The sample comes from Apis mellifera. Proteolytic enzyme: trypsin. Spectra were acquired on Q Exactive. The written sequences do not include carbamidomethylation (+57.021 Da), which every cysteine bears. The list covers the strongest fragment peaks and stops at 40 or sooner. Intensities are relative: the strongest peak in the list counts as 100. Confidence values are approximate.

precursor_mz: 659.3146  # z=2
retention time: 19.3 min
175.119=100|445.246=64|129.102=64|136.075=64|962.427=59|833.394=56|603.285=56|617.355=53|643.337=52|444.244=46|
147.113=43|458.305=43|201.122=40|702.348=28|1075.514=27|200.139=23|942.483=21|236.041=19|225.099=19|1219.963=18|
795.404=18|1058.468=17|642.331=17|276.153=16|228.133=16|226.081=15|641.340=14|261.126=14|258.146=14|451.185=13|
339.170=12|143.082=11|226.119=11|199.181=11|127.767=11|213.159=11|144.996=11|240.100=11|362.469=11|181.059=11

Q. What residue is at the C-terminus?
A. That is arginine (R).

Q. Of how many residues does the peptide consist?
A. 11 residues.

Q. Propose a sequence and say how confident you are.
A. QNLEMVAQNDR
Match probability: 0.99

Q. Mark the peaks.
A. 175.12 -> y1 | 962.43 -> y8 | 833.39 -> y7 | 603.29 -> y5 | 702.35 -> y6 | 1075.51 -> y9 | 225.10 -> b2-H2O | 226.08 -> b2-NH3 | 339.17 -> b3-NH3

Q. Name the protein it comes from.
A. Major royal jelly protein 2 (Mrjp2, O77061), residues 337 to 347.

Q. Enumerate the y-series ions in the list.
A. y1, y5, y6, y7, y8 and y9.

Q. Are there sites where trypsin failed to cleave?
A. Zero missed sites.

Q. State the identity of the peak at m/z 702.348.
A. At m/z 702.348 the ion is y6, which denotes the last 6 residues (VAQNDR), charge 1+.